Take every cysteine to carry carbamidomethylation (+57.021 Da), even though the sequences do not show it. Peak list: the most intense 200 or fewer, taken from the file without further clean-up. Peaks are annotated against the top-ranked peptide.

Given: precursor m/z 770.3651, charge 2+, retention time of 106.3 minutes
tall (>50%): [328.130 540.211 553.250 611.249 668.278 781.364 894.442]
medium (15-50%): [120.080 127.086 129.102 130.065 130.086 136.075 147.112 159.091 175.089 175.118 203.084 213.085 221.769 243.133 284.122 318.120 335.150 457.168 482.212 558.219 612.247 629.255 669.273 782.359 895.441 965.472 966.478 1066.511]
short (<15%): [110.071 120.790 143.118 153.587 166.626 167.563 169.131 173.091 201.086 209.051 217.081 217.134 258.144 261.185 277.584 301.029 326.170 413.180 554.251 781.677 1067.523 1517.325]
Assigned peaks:
y1 +R: 175.118
y2 +C: 335.150
y3 +F: 482.212
y4 +A: 553.250
y5 +D: 668.278
y6 +L: 781.364
y7 +L: 894.442
y8 +A: 965.472
y9 +T: 1066.511
y2-NH3: 318.120
immonium F: 120.080
y4 13C: 554.251
y7 13C: 895.441
y8 13C: 966.478
y9 13C: 1067.523
Call: CALETALLDAFCR
How sure: 99%
Calculated monoisotopic mass: 1538.7221 Da | Backbone bonds with an ion: 9 of 12 | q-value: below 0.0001 | Protein match: Dipeptide epimerase (NITMOv2_1001, A0A0K2G907) | Protein positions: 105-117 | Protein's organism: Nitrospira moscoviensis | Neutral mass: 1538.716 Da | Stretches of unproven order: C1-E4

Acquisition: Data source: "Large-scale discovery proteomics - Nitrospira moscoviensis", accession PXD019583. The biological source of the sample is Nitrospira moscoviensis. The sample: run type: fraction series; strain: M-1; genome: NZ_CP011801.1; material: cells; medium: NOB mineral salts medium with nitrite; setting: membrane bioreactor, steady state; extract: soluble protein fraction, high pH reversed-phase fractionated; fraction: high pH fraction 6. Proteins were cut into peptides with trypsin. Data were collected on Q Exactive.